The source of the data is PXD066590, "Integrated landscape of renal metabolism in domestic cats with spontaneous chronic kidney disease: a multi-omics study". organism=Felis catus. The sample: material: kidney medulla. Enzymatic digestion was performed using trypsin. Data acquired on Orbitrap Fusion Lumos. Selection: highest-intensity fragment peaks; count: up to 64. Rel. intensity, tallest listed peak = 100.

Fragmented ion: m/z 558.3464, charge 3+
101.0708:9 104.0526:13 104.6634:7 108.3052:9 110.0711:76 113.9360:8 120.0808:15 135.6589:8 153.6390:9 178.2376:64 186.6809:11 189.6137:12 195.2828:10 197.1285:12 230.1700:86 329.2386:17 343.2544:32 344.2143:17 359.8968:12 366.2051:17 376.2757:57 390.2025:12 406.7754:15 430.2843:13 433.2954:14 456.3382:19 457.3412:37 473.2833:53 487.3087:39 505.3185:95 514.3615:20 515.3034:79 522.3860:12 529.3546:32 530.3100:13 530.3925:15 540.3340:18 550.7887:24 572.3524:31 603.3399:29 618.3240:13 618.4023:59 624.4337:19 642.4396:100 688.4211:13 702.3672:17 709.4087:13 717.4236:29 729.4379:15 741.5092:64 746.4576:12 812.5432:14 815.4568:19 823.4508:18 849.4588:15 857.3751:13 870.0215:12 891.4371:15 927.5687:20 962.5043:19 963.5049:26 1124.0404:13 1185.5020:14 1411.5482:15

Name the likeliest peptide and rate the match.
(+229.16)-LVSIVADQLEK(+229.16)
P(correct): 0.99

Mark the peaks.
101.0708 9 Q immonium
104.0526 13 unassigned
104.6634 7 unassigned
108.3052 9 unassigned
110.0711 76 unassigned
113.9360 8 unassigned
120.0808 15 unassigned
135.6589 8 unassigned
153.6390 9 unassigned
178.2376 64 unassigned
186.6809 11 unassigned
189.6137 12 unassigned
195.2828 10 unassigned
197.1285 12 unassigned
230.1700 86 cleaved tag
329.2386 17 unassigned
343.2544 32 b(1)
344.2143 17 unassigned
359.8968 12 unassigned
366.2051 17 unassigned
376.2757 57 y(1)
390.2025 12 unassigned
406.7754 15 unassigned
430.2843 13 unassigned
433.2954 14 unassigned
456.3382 19 unassigned
457.3412 37 unassigned
473.2833 53 unassigned
487.3087 39 y(2)-H2O
505.3185 95 y(2)
514.3615 20 unassigned
515.3034 79 unassigned
522.3860 12 unassigned
529.3546 32 b(3)
530.3100 13 unassigned
530.3925 15 unassigned
540.3340 18 unassigned
550.7887 24 unassigned
572.3524 31 unassigned
603.3399 29 unassigned
618.3240 13 unassigned
618.4023 59 y(3)
624.4337 19 b(4)-H2O
642.4396 100 b(4)
688.4211 13 unassigned
702.3672 17 unassigned
709.4087 13 unassigned
717.4236 29 unassigned
729.4379 15 y(4)-NH3
741.5092 64 b(5)
746.4576 12 y(4)
812.5432 14 b(6)
815.4568 19 unassigned
823.4508 18 unassigned
849.4588 15 unassigned
857.3751 13 unassigned
870.0215 12 unassigned
891.4371 15 unassigned
927.5687 20 b(7)
962.5043 19 unassigned
963.5049 26 unassigned
1124.0404 13 unassigned
1185.5020 14 unassigned
1411.5482 15 unassigned

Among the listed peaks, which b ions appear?
b1, b3, b4, b5, b6 and b7.

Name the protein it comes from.
UDP-N-acetylglucosamine--peptide N-acetylglucosaminyltransferase 110 kDa subunit (OGT, A0ABI7X0A3), residues 489 to 499.

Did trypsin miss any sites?
No.

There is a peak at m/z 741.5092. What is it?
mz=741.5092; ion=b(5); description=the first 5 residues (LVSIV), charge 1+